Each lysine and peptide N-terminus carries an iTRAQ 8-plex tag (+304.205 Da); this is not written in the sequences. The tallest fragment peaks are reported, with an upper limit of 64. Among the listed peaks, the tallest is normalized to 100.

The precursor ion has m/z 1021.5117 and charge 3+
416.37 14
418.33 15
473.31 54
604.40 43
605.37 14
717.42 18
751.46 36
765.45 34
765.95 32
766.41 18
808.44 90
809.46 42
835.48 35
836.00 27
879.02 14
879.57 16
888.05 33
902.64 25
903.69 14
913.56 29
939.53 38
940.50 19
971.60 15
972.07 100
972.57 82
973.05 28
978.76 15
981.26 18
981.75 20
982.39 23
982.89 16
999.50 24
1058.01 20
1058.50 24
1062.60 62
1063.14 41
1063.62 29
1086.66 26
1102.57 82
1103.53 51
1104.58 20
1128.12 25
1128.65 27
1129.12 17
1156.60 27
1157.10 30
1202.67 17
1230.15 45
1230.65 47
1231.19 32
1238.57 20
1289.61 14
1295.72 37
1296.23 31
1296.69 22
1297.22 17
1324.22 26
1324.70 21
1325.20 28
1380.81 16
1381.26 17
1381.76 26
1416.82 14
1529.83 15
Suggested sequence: LGLEGGAIADSQISASSVYMGFMGLQR - 0.99
Monoisotopic mass: 3061.5519 Da | Precursor error: -12.6 ppm | Protein match: Lactadherin (Mfge8, P70490) | Organism: Rattus norvegicus
Matched peaks: {"y3": 416.37, "y4": 473.31, "y5": 604.40, "y6": 751.46, "y7": 808.44, "y8": 939.53, "y9": 1102.57, "y24++": 1238.57, "b1": 418.33, "b4": 717.42, "b7": 902.64, "b9": 1086.66, "b12": 1416.82, "b13": 1529.83, "b13++": 765.45, "b18++": 981.26, "b19++": 1062.60, "b20++": 1128.12, "b21++": 1156.60, "b22++": 1230.15, "b23++": 1295.72, "b24++": 1324.22, "b25++": 1380.81, "b15-H2O++": 835.48, "b18-H2O++": 972.07, "b16-H2O++ or y16-H2O++": 879.02, "y16++ or b16++": 888.05, "y5 M+1": 605.37, "y7 M+1": 809.46, "b7 M+1": 903.69, "y8 M+1": 940.50, "y9 M+1": 1103.53}

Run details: The sample was obtained from Rattus norvegicus. Sample conditions: strain: Sprague Dawley; material: primary neonatal cardiomyocytes; treatment: anti-Flag immunoprecipitation; medium: DMEM/F12 with 10% fetal bovine serum; mixed conditions: 3 Flag-MEF2A transfected and 3 non-transfected control IPs. The proteins underwent trypsin digestion. Setup: Orbitrap Fusion, CID. MS2 resolution: low (0.5 m/z tolerance).